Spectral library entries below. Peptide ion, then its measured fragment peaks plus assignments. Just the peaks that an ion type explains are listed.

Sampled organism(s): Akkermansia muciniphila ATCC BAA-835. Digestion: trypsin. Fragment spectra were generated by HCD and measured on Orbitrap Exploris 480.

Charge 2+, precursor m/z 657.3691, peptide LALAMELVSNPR
1. [1200.640, 10%] = y11
2. [1129.603, 27%] = y10
3. [1016.519, 89%] = y9
4. [945.482, 100%] = y8
5. [814.442, 86%] = y7
6. [685.398, 65%] = y6
7. [572.315, 53%] = y5
8. [473.246, 51%] = y4
9. [445.212, 10%] = int(LAME)
10. [387.207, 10%] = int(ALAM)
11. [386.215, 16%] = y3
12. [374.173, 7%] = int(MEL)
13. [369.249, 16%] = b4
14. [341.256, 6%] = a4
15. [316.169, 7%] = int(LAM)
16. [298.212, 38%] = b3
17. [272.172, 19%] = y2
18. [261.090, 7%] = int(ME)
19. [256.166, 13%] = int(ALA)
20. [255.145, 7%] = y2-17
21. [185.128, 58%] = b2
22. [175.119, 7%] = y1
23. [157.133, 24%] = a2
24. [104.053, 7%] = immonium M
Match probability: 99%

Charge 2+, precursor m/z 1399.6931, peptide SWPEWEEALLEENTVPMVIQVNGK
1. [1783.963, 6%] = y16
2. [1670.880, 12%] = y15
3. [1557.795, 16%] = y14
4. [1428.751, 12%] = y13
5. [1299.712, 10%] = y12
6. [1185.667, 7%] = y11
7. [1128.504, 6%] = b9
8. [1110.490, 7%] = b9-18
9. [1084.619, 9%] = y10
10. [1015.418, 5%] = b8
11. [997.402, 12%] = b8-18
12. [985.550, 100%] = y9
13. [926.369, 5%] = b7-18
14. [757.460, 8%] = y7
15. [742.302, 17%] = int(PEWEEA)
16. [671.267, 12%] = int(PEWEE)
17. [658.394, 18%] = y6
18. [569.313, 6%] = int(PMVIQ)
19. [545.304, 20%] = y5
20. [542.223, 13%] = int(PEWE)
21. [528.280, 6%] = y5-17
22. [417.247, 10%] = y4
23. [413.181, 10%] = int(WPE)
24. [318.177, 13%] = y3
25. [274.119, 5%] = b2
26. [227.103, 8%] = int(PE)
27. [129.102, 4%] = y1-18
Match probability: 99%

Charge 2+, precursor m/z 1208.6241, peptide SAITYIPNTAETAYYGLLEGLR
1. [1880.990, 6%] = y17
2. [1767.899, 100%] = y16
3. [1750.879, 5%] = y16-17
4. [1556.798, 5%] = y14
5. [1455.755, 9%] = y13
6. [1384.720, 9%] = y12
7. [1255.668, 12%] = y11
8. [1154.617, 6%] = y10
9. [1083.574, 10%] = y9
10. [940.989, 4%] = y17^2
11. [920.517, 8%] = y8
12. [884.451, 19%] = y16^2
13. [875.445, 6%] = y16-18^2
14. [757.460, 9%] = y7
15. [649.356, 10%] = b6
16. [631.347, 9%] = b6-18
17. [621.363, 5%] = a6
18. [587.349, 5%] = y5
19. [536.270, 31%] = b5
20. [518.260, 61%] = b5-18
21. [508.279, 10%] = a5
22. [378.202, 6%] = int(ITY)
23. [373.208, 14%] = b4
24. [355.198, 24%] = b4-18
25. [345.224, 9%] = y3
26. [272.161, 8%] = b3
27. [265.117, 7%] = int(TY)
28. [215.139, 4%] = int(IT)
29. [136.076, 5%] = immonium Y
Match probability: 99%

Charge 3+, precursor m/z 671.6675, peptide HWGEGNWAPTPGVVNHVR
1. [1075.601, 100%] = y10
2. [1057.588, 11%] = y10-18
3. [978.548, 12%] = y9
4. [938.391, 55%] = b8
5. [910.393, 13%] = a8
6. [877.501, 94%] = y8
7. [867.354, 39%] = b7
8. [780.447, 19%] = y7
9. [681.274, 62%] = b6
10. [624.360, 18%] = y5
11. [538.303, 13%] = y10^2
12. [525.285, 14%] = y4
13. [439.254, 81%] = y8^2
14. [425.669, 11%] = b7-17^2
15. [425.174, 10%] = b7-18^2
16. [324.146, 12%] = b2
17. [199.109, 11%] = int(PT)
18. [175.119, 12%] = y1
19. [171.113, 16%] = int(PT-28)
20. [159.092, 55%] = immonium W
21. [110.071, 13%] = immonium H
Match probability: 99%

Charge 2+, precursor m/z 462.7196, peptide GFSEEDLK
1. [720.340, 96%] = y6
2. [702.328, 6%] = y6-18
3. [633.307, 12%] = y5
4. [504.265, 13%] = y4
5. [375.224, 8%] = y3
6. [260.197, 26%] = y2
7. [217.081, 10%] = int(SE)
8. [205.097, 15%] = b2
9. [177.102, 100%] = a2
10. [147.113, 18%] = y1
11. [130.086, 9%] = y1-17
12. [129.102, 58%] = y1-18
13. [120.081, 71%] = immonium F
14. [102.055, 8%] = immonium E
Match probability: 99%

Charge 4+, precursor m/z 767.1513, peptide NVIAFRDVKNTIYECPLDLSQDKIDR
1. [1299.687, 23%] = y11
2. [1210.625, 25%] = b21^2
3. [1089.552, 18%] = y9
4. [1046.541, 24%] = b18^2
5. [1037.515, 57%] = b18-18^2
6. [974.539, 25%] = y8
7. [951.487, 39%] = y24^3
8. [913.800, 18%] = y23^3
9. [904.453, 18%] = y15^2
10. [861.443, 40%] = y7
11. [847.906, 71%] = y14^2
12. [816.435, 23%] = b7
13. [774.408, 15%] = y6
14. [763.149, 34%] = prec-17^4 13C
15. [762.900, 26%] = prec-17^4
16. [701.853, 31%] = y12^2
17. [650.349, 41%] = y11^2
18. [646.353, 19%] = y5
19. [487.768, 22%] = y8^2
20. [327.204, 16%] = b3
21. [214.118, 54%] = b2
22. [201.123, 16%] = int(LS)
23. [186.123, 100%] = a2
24. [175.119, 24%] = y1
25. [173.128, 33%] = int(LS-28)
Match probability: 99%